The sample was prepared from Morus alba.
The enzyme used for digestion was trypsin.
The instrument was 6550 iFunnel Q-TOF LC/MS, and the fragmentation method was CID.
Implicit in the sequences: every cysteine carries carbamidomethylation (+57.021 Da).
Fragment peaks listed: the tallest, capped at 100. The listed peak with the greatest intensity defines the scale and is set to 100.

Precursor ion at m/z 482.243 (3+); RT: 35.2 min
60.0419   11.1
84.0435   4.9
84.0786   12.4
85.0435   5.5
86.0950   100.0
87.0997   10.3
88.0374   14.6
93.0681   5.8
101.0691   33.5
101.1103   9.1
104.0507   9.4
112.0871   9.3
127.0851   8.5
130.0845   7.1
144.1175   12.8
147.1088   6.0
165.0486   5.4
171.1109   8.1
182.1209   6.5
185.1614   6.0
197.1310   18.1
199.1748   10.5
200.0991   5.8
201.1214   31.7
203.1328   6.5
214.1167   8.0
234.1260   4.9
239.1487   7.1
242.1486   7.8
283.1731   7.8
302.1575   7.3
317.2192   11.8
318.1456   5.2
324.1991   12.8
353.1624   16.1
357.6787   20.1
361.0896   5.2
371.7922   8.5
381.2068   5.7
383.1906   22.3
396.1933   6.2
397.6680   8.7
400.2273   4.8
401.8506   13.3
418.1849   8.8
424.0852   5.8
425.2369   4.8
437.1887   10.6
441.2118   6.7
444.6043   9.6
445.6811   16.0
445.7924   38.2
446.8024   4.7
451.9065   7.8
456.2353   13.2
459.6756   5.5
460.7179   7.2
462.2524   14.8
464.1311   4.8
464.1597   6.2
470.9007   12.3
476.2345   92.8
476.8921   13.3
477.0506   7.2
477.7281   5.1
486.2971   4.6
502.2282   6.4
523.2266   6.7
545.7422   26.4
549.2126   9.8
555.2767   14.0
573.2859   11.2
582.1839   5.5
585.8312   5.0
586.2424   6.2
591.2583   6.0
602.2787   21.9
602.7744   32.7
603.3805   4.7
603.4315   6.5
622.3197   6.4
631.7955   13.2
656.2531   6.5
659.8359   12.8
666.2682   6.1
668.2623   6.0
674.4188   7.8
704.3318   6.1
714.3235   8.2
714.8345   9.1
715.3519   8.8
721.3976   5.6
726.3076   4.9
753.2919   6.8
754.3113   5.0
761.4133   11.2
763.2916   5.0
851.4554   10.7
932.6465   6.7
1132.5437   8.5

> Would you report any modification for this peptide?
No modification to report.

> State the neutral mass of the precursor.
First m/z − 1.00728, then × 3: 1443.707 Da.

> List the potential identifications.
QILSLHSGCNMGK, probable, 90%

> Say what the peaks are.
ion	m/z
immonium Q-NH3	84.04
immonium L/I	86.10
immonium L/I+i	87.10
a1	101.07
immonium M	104.05
y1-NH3	130.08
b2	242.15
y3-NH3	318.15
b4-NH3	425.24
y8(2+)	445.68
p-H2O(3+)	476.23
y9(2+)	502.23
y10(2+)	545.74
y11(2+)	602.28
y6	666.27
y7	753.29
b7-H2O	761.41